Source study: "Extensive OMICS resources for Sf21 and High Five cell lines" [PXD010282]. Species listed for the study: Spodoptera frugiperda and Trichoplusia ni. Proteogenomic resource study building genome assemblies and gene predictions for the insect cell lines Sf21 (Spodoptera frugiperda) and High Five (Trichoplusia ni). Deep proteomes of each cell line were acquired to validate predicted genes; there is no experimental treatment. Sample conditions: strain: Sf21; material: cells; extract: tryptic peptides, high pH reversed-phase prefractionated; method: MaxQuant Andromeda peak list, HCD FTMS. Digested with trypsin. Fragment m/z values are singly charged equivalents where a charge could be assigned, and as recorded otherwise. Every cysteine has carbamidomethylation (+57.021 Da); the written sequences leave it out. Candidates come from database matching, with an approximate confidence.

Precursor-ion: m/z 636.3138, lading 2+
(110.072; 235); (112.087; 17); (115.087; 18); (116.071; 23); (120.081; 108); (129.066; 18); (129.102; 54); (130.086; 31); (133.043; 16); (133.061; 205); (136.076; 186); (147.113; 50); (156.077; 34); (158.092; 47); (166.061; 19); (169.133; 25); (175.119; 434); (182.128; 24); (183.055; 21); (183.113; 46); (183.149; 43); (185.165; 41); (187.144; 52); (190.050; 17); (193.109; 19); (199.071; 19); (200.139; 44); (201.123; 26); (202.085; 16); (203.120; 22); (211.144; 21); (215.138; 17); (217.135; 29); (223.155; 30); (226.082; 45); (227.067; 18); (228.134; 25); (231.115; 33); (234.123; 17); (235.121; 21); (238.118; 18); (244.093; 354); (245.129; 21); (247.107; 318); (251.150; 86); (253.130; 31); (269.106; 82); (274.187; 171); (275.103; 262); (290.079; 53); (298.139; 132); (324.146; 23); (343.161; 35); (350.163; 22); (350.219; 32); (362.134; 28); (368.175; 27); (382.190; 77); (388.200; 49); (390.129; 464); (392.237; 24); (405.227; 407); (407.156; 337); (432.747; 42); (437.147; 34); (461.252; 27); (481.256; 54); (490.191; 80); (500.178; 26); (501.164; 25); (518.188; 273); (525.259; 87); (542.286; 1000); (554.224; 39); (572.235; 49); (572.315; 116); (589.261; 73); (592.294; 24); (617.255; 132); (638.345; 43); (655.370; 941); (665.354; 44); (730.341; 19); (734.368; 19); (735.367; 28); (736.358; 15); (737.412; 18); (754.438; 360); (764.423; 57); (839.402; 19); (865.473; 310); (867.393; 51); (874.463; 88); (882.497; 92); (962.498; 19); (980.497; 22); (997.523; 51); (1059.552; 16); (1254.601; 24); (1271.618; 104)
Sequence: [Gln->pyro-Glu]-QYDQVLHMVR
Confidence: confident, 99%
PTMs: cyclisation to pyroglutamate on the N-terminus
Precursor error: +0.2 ppm
Matched intensity: 79%
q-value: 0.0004
Neutral mass: 1270.613 Da
Annotated peaks: 110.07 is immonium H; 112.09 is immonium R-NH3; 136.08 is immonium Y; 158.09 is y1-NH3; 175.12 is y1; 200.14 is internal QV-CO; 203.12 is internal MV-CO; 223.16 is internal LH-CO; 228.13 is internal QV; 231.12 is internal MV; 244.09 is internal DQ; 247.11 is a2; 251.15 is internal LH; 269.11 is internal HM; 274.19 is y2; 275.10 is b2; 343.16 is internal DQV; 350.22 is internal VLH; 362.13 is a3; 368.18 is internal HMV; 382.19 is internal LHM; 388.20 is y3-NH3; 390.13 is b3; 405.23 is y3; 407.16 is internal YDQ; 481.26 is internal VLHM; 490.19 is a4; 500.18 is b4-H2O; 501.16 is b4-NH3; 518.19 is b4; 525.26 is y4-NH3; 542.29 is y4; 589.26 is a5; 617.26 is b5; 638.35 is y5-NH3; 655.37 is y5; 730.34 is b6; 737.41 is y6-NH3; 754.44 is y6; 839.40 is a7; 865.47 is y7-NH3; 867.39 is b7; 882.50 is y7; 980.50 is y8-NH3; 997.52 is y8; 1271.62 is parent